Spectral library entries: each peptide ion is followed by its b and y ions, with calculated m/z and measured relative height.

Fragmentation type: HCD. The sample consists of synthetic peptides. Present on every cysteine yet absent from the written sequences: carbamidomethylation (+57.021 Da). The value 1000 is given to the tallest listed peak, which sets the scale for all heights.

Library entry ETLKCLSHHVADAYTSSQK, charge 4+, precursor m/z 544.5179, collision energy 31
ion 147.113: 98 [y1],
ion 225.121: 37 [y4 2+],
ion 231.098: 24 [b2],
ion 275.171: 49 [y2],
ion 275.645: 85 [y5 2+],
ion 344.182: 12 [b3],
ion 357.177: 49 [y6 2+],
ion 362.203: 268 [y3],
ion 449.235: 683 [y4],
ion 464.563: 98 [b12 3+],
ion 488.242: 37 [b13 3+],
ion 550.283: 1000 [y5],
ion 553.774: 171 [b9 2+],
ion 603.308: 171 [b10 2+],
ion 632.307: 37 [b5],
ion 638.827: 98 [b11 2+],
ion 672.321: 24 [y12 2+],
ion 696.340: 683 [b12 2+],
ion 713.346: 159 [y6],
ion 731.859: 708 [b13 2+],
ion 784.384: 24 [y7],
ion 813.391: 110 [b14 2+],
ion 899.411: 49 [y8],
ion 969.482: 61 [b8]

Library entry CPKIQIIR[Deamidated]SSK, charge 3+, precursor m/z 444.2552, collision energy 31
ion 147.113: 710 [y1],
ion 234.145: 180 [y2],
ion 258.091: 40 [b2],
ion 296.177: 40 [y5 2+],
ion 314.168: 90 [b5 2+],
ion 321.177: 1000 [y3],
ion 370.710: 80 [b6 2+],
ion 386.186: 150 [b3],
ion 416.748: 20 [y7 2+],
ion 427.252: 20 [b7 2+],
ion 478.262: 310 [y4],
ion 499.270: 190 [b4],
ion 537.338: 40 [y9 2+],
ion 585.864: 70 [y10 2+],
ion 591.346: 340 [y5],
ion 627.328: 500 [b5],
ion 704.430: 130 [y6],
ion 740.412: 370 [b6],
ion 832.489: 30 [y7],
ion 853.496: 40 [b7],
ion 945.573: 10 [y8]

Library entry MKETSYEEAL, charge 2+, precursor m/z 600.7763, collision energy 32
ion 132.102: 1000 [y1],
ion 203.139: 770 [y2],
ion 260.143: 170 [b2],
ion 389.185: 130 [b3],
ion 435.189: 120 [b7 2+],
ion 490.233: 150 [b4],
ion 499.710: 160 [b8 2+],
ion 577.265: 100 [b5],
ion 740.328: 230 [b6],
ion 869.371: 360 [b7],
ion 998.414: 570 [b8],
ion 1069.451: 360 [b9]

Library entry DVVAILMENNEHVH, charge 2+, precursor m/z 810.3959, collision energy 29
ion 156.077: 140 [y1],
ion 215.103: 460 [b2],
ion 255.145: 40 [y2],
ion 314.171: 690 [b3],
ion 385.208: 1000 [b4],
ion 392.204: 130 [y3],
ion 498.292: 380 [b5],
ion 505.211: 30 [y8 2+],
ion 521.247: 40 [y4],
ion 561.753: 80 [y9 2+],
ion 611.376: 130 [b6],
ion 618.296: 60 [y10 2+],
ion 635.290: 50 [y5],
ion 653.814: 70 [y11 2+],
ion 703.348: 50 [y12 2+],
ion 742.417: 20 [b7],
ion 749.333: 150 [y6],
ion 878.375: 260 [y7],
ion 1009.416: 570 [y8],
ion 1122.500: 720 [y9],
ion 1235.584: 210 [y10],
ion 1306.621: 190 [y11],
ion 1365.647: 10 [b12],
ion 1405.689: 30 [y12],
ion 1464.715: 20 [b13]

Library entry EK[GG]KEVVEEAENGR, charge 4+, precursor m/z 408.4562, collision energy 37
ion 175.119: 320 [y1],
ion 232.140: 400 [y2],
ion 315.166: 30 [b4 2+],
ion 346.183: 1000 [y3],
ion 372.188: 50 [b2],
ion 414.235: 30 [b6 2+],
ion 475.226: 540 [y4],
ion 500.283: 50 [b3],
ion 546.263: 160 [y5],
ion 629.325: 80 [b4],
ion 675.306: 30 [y6],
ion 728.394: 140 [b5],
ion 804.348: 10 [y7],
ion 827.462: 80 [b6],
ion 956.505: 40 [b7]

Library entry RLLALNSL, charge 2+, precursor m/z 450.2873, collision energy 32
ion 132.102: 380 [y1],
ion 219.134: 460 [y2],
ion 270.192: 40 [b2],
ion 333.177: 20 [y3],
ion 341.224: 10 [b6 2+],
ion 383.277: 200 [b3],
ion 384.740: 50 [b7 2+],
ion 454.314: 960 [b4],
ion 567.398: 970 [b5],
ion 681.441: 1000 [b6],
ion 768.473: 270 [b7]

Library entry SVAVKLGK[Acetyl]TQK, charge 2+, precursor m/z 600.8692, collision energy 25
ion 147.113: 90 [y1],
ion 187.108: 260 [b2],
ion 258.145: 580 [b3],
ion 275.171: 50 [y2],
ion 357.213: 340 [b4],
ion 376.219: 90 [y3],
ion 422.766: 130 [y7 2+],
ion 472.300: 270 [y8 2+],
ion 485.308: 60 [b5],
ion 507.819: 1000 [y9 2+],
ion 527.816: 10 [b10 2+],
ion 546.325: 60 [y4],
ion 557.353: 50 [y10 2+],
ion 598.392: 310 [b6],
ion 603.346: 590 [y5],
ion 655.414: 50 [b7],
ion 716.430: 670 [y6],
ion 825.519: 80 [b8],
ion 844.525: 590 [y7],
ion 926.567: 50 [b9],
ion 943.594: 170 [y8],
ion 1014.631: 300 [y9],
ion 1054.625: 80 [b10]

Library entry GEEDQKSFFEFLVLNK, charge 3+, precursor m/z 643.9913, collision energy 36
ion 147.113: 220 [y1],
ion 187.071: 530 [b2],
ion 261.156: 1000 [y2],
ion 316.114: 80 [b3],
ion 374.240: 720 [y3],
ion 431.141: 70 [b4],
ion 473.308: 690 [y4],
ion 559.199: 90 [b5],
ion 586.392: 420 [y5],
ion 599.257: 30 [b10 2+],
ion 687.294: 40 [b6],
ion 733.461: 370 [y6],
ion 774.326: 120 [b7],
ion 921.395: 150 [b8],
ion 1009.572: 100 [y8],
ion 1156.640: 70 [y9],
ion 1197.506: 80 [b10],
ion 1243.672: 40 [y10]

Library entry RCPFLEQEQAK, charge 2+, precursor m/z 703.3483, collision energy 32
ion 147.113: 630 [y1],
ion 218.150: 840 [y2],
ion 317.139: 400 [b2],
ion 337.676: 80 [b5 2+],
ion 346.208: 290 [y3],
ion 402.197: 310 [b6 2+],
ion 414.192: 20 [b3],
ion 466.226: 140 [b7 2+],
ion 475.251: 200 [y4],
ion 530.748: 330 [b8 2+],
ion 545.282: 20 [y9 2+],
ion 561.260: 440 [b4],
ion 594.777: 60 [b9 2+],
ion 603.310: 190 [y5],
ion 625.298: 30 [y10 2+],
ion 630.296: 130 [b10 2+],
ion 674.344: 920 [b5],
ion 732.352: 150 [y6],
ion 803.387: 1000 [b6],
ion 845.436: 80 [y7],
ion 931.445: 540 [b7],
ion 992.505: 20 [y8],
ion 1060.488: 920 [b8],
ion 1089.557: 170 [y9],
ion 1188.547: 500 [b9],
ion 1249.588: 60 [y10],
ion 1259.584: 350 [b10]

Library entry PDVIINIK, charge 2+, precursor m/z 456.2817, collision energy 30
ion 147.113: 450 [y1],
ion 213.087: 1000 [b2],
ion 244.166: 70 [y4 2+],
ion 260.197: 160 [y2],
ion 312.155: 420 [b3],
ion 374.240: 370 [y3],
ion 425.239: 170 [b4],
ion 487.324: 480 [y4],
ion 538.324: 110 [b5],
ion 600.408: 510 [y5],
ion 652.366: 130 [b6],
ion 699.476: 620 [y6],
ion 814.503: 990 [y7]

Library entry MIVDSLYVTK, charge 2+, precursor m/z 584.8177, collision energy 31
ion 147.113: 30 [y1],
ion 245.132: 420 [b2],
ion 248.160: 90 [y2],
ion 344.200: 20 [b3],
ion 347.229: 100 [y3],
ion 459.227: 10 [b4],
ion 510.292: 110 [y4],
ion 623.376: 40 [y5],
ion 659.343: 20 [b6],
ion 710.408: 170 [y6],
ion 825.435: 400 [y7],
ion 924.504: 1000 [y8],
ion 1037.588: 120 [y9]

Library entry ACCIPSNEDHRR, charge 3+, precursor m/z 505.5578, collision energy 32
ion 175.119: 70 [y1],
ion 232.075: 150 [b2],
ion 234.643: 50 [y3 2+],
ion 392.106: 80 [b3],
ion 457.215: 30 [y7 2+],
ion 468.279: 120 [y3],
ion 505.742: 1000 [y8 2+],
ion 562.284: 260 [y9 2+],
ion 583.306: 10 [y4],
ion 642.299: 790 [y10 2+],
ion 722.314: 40 [y11 2+],
ion 1010.476: 30 [y8]